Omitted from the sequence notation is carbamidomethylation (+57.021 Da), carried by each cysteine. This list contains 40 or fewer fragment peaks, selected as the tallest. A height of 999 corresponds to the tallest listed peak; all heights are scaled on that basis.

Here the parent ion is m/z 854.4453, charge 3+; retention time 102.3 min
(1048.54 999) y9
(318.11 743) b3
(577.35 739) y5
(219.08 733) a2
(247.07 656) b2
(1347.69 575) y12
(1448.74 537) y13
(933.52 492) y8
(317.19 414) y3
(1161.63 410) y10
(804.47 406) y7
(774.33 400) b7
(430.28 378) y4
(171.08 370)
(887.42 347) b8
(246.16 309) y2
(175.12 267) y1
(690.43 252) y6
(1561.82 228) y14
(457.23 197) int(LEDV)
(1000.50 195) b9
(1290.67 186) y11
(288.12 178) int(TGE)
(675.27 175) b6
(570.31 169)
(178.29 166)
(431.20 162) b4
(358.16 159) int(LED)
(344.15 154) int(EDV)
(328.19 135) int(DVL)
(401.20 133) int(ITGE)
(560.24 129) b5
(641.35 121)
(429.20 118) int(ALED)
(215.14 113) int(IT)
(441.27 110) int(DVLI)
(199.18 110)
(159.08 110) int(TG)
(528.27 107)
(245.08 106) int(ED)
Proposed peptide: DMALEDVLIITGELDENLFLAAR
Confidence: very high
PTMs: none
Molecular formula: C113H185N27O38S
Monoisotopic mass: 2560.3095 Da
Error: +1.8 ppm
Cleavages seen: 21 of 22
Protein's organism: Escherichia coli
Measured neutral mass: 2560.314 Da
Order taken from the database: D1-M2

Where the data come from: organism=Escherichia coli. Anti-FLAG pulldown with TEV elution; sulfo-SDA crosslinking (50-1000 µM) with UV stimulation at 365 nm; LysC/trypsin digestion; Superdex peptide SEC fractionation; nanoLC on 50 cm EASY-Spray C18; Orbitrap Fusion Lumos DDA with HCD; xiSEARCH. Recorded for this sample: run type: fraction series; strain: K12; material: affinity pull-down eluate from cell lysate; genotype: SPA-tagged yacL; treatment: anti-FLAG pull-down, bait YacL; extract: sulfo-SDA crosslinked tryptic peptides, peptide size exclusion fraction; fraction: SEC fraction 06. The proteins had been digested by trypsin. Instrument used: Orbitrap Fusion Lumos.